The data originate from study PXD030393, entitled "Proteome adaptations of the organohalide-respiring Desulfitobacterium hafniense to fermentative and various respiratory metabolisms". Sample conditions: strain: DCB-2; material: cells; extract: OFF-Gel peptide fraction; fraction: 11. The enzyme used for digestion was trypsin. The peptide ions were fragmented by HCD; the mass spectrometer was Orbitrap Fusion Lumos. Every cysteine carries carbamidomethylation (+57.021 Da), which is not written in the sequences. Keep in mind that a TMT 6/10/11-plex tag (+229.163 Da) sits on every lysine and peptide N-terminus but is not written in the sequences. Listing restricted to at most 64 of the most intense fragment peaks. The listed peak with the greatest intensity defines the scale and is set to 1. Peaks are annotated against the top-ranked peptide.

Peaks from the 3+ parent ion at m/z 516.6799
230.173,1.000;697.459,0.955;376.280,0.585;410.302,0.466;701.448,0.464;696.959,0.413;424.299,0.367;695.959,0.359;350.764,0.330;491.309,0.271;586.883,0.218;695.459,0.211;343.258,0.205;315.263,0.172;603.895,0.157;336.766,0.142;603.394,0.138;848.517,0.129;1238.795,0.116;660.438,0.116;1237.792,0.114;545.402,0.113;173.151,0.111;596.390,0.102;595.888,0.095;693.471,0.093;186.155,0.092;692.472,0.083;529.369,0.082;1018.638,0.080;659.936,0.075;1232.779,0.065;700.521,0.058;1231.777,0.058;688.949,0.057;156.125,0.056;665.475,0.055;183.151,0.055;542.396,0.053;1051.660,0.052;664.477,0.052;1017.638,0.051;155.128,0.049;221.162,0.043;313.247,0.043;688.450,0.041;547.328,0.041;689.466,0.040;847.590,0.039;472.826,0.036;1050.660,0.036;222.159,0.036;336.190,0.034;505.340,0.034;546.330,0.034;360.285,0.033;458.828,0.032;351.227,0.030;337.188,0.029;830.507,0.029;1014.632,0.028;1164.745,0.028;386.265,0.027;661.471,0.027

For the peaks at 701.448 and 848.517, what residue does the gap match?
They sit 147.069 apart, and that matches phenylalanine (F) (residue mass 147.068).

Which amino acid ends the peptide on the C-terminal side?
K, that is, lysine.

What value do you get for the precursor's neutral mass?
1547.018 Da; that is (m/z − 1.00728) times 3.

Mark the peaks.
376.28 (y1 +K); 491.31 (y2 +D); 701.45 (y4 +PI); 351.23 (y4++); 848.52 (y5 +F); 603.39 (y6++ +K); 343.26 (b1 +I); 700.52 (b2 +K); 350.76 (b2++); 847.59 (b3 +F); 424.30 (b3++); 472.83 (b4++ +P); 529.37 (b5++ +I); 586.88 (b6++ +D); 830.51 (y5-H2O); 315.26 (a1); 230.17 (whole tag); 603.90 (y6++ iso1)

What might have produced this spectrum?
IKFPIDK (0.98)

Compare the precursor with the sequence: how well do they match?
The m/z should be 516.6758 in theory, so the error is +8.0 ppm.

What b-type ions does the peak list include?
b1, b2, b3, b4, b5 and b6.

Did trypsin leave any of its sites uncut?
1 skipped, after K2.